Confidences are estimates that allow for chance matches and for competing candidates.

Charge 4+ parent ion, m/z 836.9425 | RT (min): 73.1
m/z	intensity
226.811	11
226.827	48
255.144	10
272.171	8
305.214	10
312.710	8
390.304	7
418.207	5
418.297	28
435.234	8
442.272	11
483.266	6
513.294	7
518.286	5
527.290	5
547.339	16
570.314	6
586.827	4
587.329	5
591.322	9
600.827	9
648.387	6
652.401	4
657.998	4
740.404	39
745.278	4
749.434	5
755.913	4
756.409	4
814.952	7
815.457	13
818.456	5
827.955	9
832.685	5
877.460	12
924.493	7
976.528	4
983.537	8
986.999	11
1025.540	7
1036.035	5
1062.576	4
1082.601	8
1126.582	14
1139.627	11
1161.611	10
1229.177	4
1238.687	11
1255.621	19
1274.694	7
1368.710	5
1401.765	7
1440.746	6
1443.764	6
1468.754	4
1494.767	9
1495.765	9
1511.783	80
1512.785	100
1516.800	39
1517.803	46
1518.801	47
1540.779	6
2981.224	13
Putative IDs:
- (+304.21)-HPIYTHFLSQEAQDVIGQVHPQTAPAR 85%
- (+304.21)-HPIYTHFLSQEAQDVIGQVHPQTAAPR 5%
Calculated mass: 3343.7386 Da; Share of listed intensity explained: 37%; Cleavages seen: 10 of 26; Stretches of unproven order: P2-I3, Y4-H6, L8-D14, G17-Q18, P21-R27
Ion assignments for the leading candidate:
226.811	11	unassigned
226.827	48	unassigned
255.144	10	unassigned
272.171	8	unassigned
305.214	10	intact tag
312.710	8	unassigned
390.304	7	unassigned
418.207	5	unassigned
418.297	28	unassigned
435.234	8	unassigned
442.272	11	b1
483.266	6	unassigned
513.294	7	unassigned
518.286	5	b6-H2O++
527.290	5	b6++
547.339	16	unassigned
570.314	6	unassigned
586.827	4	unassigned
587.329	5	unassigned
591.322	9	unassigned
600.827	9	b7++
648.387	6	unassigned
652.401	4	b3
657.998	4	b14+++
740.404	39	y7
745.278	4	unassigned
749.434	5	unassigned
755.913	4	b10-H2O++
756.409	4	b10-NH3++
814.952	7	unassigned
815.457	13	unassigned
818.456	5	unassigned
827.955	9	unassigned
832.685	5	precursor-NH3++++
877.460	12	y8
924.493	7	unassigned
976.528	4	y9
983.537	8	unassigned
986.999	11	unassigned
1025.540	7	unassigned
1036.035	5	b15++
1062.576	4	unassigned
1082.601	8	unassigned
1126.582	14	unassigned
1139.627	11	unassigned
1161.611	10	y11
1229.177	4	unassigned
1238.687	11	unassigned
1255.621	19	unassigned
1274.694	7	y12
1368.710	5	unassigned
1401.765	7	unassigned
1440.746	6	unassigned
1443.764	6	unassigned
1468.754	4	unassigned
1494.767	9	unassigned
1495.765	9	unassigned
1511.783	80	b10-NH3
1512.785	100	b10-NH3 iso1
1516.800	39	unassigned
1517.803	46	unassigned
1518.801	47	unassigned
1540.779	6	unassigned
2981.224	13	unassigned

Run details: The enzyme used for digestion was trypsin. Data were collected on Orbitrap Fusion Lumos.